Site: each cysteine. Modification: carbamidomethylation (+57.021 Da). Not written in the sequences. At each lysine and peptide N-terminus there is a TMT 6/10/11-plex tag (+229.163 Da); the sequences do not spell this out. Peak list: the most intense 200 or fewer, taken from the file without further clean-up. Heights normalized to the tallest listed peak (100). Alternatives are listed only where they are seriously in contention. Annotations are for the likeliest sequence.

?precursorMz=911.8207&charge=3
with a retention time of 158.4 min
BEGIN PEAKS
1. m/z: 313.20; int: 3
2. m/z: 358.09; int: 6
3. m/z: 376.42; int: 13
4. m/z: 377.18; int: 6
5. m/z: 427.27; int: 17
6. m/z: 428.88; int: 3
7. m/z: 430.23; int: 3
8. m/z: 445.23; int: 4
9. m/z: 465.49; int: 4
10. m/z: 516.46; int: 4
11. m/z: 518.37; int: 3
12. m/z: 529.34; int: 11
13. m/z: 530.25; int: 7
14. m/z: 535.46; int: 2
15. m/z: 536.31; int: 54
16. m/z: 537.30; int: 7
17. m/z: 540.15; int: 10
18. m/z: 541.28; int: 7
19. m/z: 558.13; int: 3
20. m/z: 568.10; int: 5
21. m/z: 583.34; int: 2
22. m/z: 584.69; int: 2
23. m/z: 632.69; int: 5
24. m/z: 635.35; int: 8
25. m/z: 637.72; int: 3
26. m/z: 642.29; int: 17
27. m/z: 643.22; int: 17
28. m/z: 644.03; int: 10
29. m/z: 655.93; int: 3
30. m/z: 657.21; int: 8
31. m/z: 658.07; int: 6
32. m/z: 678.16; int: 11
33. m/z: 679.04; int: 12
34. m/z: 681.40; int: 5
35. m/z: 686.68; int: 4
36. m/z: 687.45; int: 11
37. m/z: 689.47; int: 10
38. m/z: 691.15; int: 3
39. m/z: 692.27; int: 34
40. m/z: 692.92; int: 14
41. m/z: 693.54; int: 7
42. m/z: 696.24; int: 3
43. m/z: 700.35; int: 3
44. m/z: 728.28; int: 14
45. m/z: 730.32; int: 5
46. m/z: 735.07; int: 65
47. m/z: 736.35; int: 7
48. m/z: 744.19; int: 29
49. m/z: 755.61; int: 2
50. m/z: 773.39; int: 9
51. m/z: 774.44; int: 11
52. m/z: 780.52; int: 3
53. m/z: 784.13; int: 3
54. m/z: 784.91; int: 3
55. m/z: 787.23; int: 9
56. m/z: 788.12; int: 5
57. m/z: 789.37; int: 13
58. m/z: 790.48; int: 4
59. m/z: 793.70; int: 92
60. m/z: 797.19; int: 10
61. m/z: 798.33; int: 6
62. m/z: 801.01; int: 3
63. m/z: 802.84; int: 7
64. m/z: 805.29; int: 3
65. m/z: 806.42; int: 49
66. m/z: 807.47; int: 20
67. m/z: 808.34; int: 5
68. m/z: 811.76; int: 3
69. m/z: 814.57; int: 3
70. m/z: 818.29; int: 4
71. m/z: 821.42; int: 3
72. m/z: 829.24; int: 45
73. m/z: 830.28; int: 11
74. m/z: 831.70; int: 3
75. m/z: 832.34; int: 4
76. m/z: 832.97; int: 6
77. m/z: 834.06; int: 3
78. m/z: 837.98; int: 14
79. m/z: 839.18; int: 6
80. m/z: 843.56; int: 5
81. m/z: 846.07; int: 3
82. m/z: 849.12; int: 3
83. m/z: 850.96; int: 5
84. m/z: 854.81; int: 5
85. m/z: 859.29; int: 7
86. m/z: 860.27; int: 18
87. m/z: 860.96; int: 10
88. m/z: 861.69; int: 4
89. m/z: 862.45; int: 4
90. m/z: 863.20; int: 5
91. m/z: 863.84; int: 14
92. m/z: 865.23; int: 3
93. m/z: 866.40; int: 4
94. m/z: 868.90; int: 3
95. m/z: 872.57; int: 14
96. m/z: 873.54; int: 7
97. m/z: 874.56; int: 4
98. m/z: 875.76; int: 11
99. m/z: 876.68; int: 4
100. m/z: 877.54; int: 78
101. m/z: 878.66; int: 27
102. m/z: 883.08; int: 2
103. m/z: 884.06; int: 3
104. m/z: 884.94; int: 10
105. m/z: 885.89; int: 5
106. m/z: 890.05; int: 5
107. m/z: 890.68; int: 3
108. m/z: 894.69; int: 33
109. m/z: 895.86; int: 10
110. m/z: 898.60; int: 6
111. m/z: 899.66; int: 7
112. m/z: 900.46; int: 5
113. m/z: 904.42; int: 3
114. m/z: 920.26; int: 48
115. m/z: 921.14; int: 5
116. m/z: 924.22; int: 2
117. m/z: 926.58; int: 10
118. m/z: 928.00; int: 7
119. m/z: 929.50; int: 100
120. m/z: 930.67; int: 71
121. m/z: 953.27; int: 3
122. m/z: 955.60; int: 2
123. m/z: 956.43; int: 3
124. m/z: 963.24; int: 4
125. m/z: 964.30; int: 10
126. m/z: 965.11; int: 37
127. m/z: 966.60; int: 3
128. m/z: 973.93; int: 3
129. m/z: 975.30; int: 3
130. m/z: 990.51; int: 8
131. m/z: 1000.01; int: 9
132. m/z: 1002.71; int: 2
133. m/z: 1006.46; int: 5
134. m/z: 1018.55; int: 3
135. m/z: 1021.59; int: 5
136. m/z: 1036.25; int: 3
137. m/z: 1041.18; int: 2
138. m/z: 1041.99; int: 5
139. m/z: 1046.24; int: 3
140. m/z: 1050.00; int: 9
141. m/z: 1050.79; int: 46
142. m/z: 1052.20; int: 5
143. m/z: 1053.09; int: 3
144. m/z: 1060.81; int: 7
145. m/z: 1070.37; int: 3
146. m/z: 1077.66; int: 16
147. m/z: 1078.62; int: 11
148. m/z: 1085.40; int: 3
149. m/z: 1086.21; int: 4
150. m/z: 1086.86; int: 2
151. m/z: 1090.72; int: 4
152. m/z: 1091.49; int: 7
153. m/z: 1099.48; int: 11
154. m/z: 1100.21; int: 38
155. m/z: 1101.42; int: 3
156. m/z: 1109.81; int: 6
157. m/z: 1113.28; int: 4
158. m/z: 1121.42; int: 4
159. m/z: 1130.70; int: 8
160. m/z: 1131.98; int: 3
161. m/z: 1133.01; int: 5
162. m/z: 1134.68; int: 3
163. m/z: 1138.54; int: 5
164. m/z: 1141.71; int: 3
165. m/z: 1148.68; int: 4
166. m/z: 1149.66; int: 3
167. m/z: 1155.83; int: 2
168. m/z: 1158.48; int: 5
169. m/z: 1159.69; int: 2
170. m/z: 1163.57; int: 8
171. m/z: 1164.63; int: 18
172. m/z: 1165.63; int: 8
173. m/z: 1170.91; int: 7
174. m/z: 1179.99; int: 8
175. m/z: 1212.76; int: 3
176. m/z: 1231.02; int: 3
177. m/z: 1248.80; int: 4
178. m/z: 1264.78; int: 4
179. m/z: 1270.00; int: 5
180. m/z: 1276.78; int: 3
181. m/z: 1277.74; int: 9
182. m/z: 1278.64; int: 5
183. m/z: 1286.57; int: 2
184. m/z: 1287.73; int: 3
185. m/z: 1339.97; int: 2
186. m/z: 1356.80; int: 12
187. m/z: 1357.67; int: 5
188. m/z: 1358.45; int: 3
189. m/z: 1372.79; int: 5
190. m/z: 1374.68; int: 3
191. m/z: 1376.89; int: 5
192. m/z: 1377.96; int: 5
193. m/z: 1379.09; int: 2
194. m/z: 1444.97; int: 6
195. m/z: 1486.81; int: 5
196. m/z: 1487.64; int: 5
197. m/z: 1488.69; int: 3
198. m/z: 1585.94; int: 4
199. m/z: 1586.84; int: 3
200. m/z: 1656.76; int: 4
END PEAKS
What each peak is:
y1 +K	376.42
y2 +C	536.31
y3 +V	635.35
y4 +G	692.27
y5 +N	806.42
y6 +A	877.54
y7 +I	990.51
y8 +S	1077.66
y9 +A	1148.68
b5	773.39
b7 +GV	929.50
b10 +PME	1286.57
b11++ +S	687.45
b12 +I	1486.81
b12++	744.19
b13++ +V	793.70
b14 +A	1656.76
b14++	829.24
b15++ +S	872.57
b19++	1050.00
b20++ +V	1099.48
b12-H2O++	735.07
b16-H2O++	920.26
y13++ or y5-NH3	789.37
y2 M+1	537.30
y5 M+1	807.47
y6 M+1	878.66
b7 M+1	930.67
y8 M+1	1078.62
y9 M+1	1149.66
b12 M+1	1487.64
Assignment: M(+15.99)PEAVGVPMESIVASIANGVCK
Match probability: 0.98
Modified residues: oxidation on M1
Elemental formula: C112[13C]8H203N27[15N]2O36S3
Precursor mass error: +3.1 ppm
Intensity explained: 45%
Protein match: fructose-bisphosphate aldolase (FBA, A0SNW9)
Residues: 228-249
Protein's organism: Paratrimastix pyriformis
Neutral mass: 2732.440 Da
Residues whose order the peaks leave open: M1-V5, G6-V7, P8-E10

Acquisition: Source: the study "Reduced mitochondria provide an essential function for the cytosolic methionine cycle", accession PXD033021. Sample species: Paratrimastix pyriformis. The sample: material: cells; tmt channels: differential centrifugation subcellular fractions (LOPIT). Protein cleavage by trypsin. Data were collected with CID fragmentation on Orbitrap Fusion. Fragment m/z values are accurate only to about 0.5.